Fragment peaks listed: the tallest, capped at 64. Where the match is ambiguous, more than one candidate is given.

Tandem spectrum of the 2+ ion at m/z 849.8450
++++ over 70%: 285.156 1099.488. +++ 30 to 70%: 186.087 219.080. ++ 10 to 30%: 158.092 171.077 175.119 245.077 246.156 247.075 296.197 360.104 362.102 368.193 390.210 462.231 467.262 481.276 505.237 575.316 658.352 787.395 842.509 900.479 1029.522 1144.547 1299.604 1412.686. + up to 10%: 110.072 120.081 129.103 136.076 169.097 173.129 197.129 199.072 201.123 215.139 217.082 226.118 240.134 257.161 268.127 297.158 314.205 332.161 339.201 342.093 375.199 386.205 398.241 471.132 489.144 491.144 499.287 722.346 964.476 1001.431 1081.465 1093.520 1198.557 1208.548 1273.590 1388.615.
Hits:
1. DMDEDELEM(+15.99)LSEAR 0.99
Modifications: oxidation on M9; Calculated monoisotopic mass: 1697.6760 Da; Precursor mass error: -0.3 ppm; Matched intensity: 35%; Backbone bonds with an ion: 11 of 13; Neutral mass: 1697.675 Da
Marked peaks: 219.080 -> a2, 175.119 -> y1, 787.395 -> y7-CH4SO, 246.156 -> y2, 247.075 -> b2, 462.231 -> y4, 900.479 -> y8-CH4SO, 158.092 -> y1-NH3, 1144.547 -> y10-CH4SO, 362.102 -> b3, 360.104 -> internal DED, 658.352 -> y6-CH4SO, 1029.522 -> y9-CH4SO, 575.316 -> y5, 722.346 -> y6, 375.199 -> y3, 964.476 -> y8, 1388.615 -> y12-CH4SO, 1208.548 -> y10, 1273.590 -> y11-CH4SO, 489.144 -> internal DEDE, 491.144 -> b4, 1093.520 -> y9, 342.093 -> internal DED-H2O

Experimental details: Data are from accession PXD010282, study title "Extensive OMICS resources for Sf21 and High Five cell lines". Species listed for the study: Spodoptera frugiperda and Trichoplusia ni. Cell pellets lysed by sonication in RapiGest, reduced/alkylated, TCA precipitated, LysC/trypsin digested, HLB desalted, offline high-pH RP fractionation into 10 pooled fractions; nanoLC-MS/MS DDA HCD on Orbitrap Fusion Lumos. Experimental condition: strain: Sf21; material: cells; extract: tryptic peptides, high pH reversed-phase prefractionated; method: MaxQuant Andromeda peak list, HCD FTMS. Proteins were subjected to digestion with trypsin. The software merged each recognised isotope cluster into one peak at charge 1.